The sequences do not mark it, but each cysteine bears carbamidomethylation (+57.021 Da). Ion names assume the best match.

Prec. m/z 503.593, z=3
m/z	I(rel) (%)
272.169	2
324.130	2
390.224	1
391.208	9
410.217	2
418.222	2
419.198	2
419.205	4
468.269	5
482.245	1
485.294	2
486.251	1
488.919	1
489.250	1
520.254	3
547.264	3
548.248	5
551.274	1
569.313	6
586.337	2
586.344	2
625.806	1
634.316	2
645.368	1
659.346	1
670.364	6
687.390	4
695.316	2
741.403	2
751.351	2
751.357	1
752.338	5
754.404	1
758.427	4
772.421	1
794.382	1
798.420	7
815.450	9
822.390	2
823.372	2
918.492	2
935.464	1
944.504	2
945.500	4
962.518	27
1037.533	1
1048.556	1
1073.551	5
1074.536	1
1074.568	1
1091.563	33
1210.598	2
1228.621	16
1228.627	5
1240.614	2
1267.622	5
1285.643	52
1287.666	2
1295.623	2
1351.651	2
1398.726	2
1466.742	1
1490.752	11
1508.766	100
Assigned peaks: none made
Ranking: no reliable match

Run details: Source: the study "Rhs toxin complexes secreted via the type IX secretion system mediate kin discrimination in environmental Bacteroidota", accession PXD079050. The biological material was derived from Chryseobacterium nematophagum. Conditions of this sample: material: culture supernatant (secreted proteins); time: overnight culture; extract: TCA precipitation. Digestion of the proteins employed trypsin. The peptides were measured on timsTOF HT.